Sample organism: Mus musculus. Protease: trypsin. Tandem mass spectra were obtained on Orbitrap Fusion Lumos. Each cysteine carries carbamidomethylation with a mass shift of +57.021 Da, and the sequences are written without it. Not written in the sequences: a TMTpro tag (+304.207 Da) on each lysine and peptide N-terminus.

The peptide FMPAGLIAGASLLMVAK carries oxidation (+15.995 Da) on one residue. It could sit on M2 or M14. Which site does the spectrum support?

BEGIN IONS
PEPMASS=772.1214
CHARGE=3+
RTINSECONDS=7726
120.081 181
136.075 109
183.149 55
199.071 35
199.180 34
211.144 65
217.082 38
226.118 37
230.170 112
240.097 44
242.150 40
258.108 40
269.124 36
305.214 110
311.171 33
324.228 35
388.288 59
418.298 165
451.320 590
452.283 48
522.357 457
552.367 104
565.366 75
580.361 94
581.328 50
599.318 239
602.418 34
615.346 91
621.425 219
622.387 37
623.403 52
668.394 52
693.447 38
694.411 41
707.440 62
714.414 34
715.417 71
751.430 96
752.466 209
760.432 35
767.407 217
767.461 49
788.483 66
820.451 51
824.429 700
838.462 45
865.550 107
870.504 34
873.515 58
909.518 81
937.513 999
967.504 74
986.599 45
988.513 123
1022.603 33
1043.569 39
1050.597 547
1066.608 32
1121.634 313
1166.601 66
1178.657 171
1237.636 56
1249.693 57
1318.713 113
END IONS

b5+ at 824.429, b6+ at 937.513 and b7+ at 1050.597 can be explained by M2 but not by M14. Site assignment: M2 (FM[+15.9949]PAGLIAGASLLMVAK).

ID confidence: 0.99
Identified fragments: 120.081 immonium F, 226.118 int. PAG, 242.150 int. AGL, 305.214 tag ion, 451.320 y1+, 452.283 b1+, 522.357 y2+, 599.318 b2+, 621.425 y3+, 752.466 y4+, 760.432 b5-CH4SO+, 767.407 b4+, 824.429 b5+, 865.550 y5+, 873.515 b6-CH4SO+, 909.518 a6+, 937.513 b6+, 986.599 b7-CH4SO+, 1022.603 a7+, 1050.597 b7+, 1121.634 b8+, 1178.657 b9+, 1249.693 b10+, 1318.713 b11-H2O+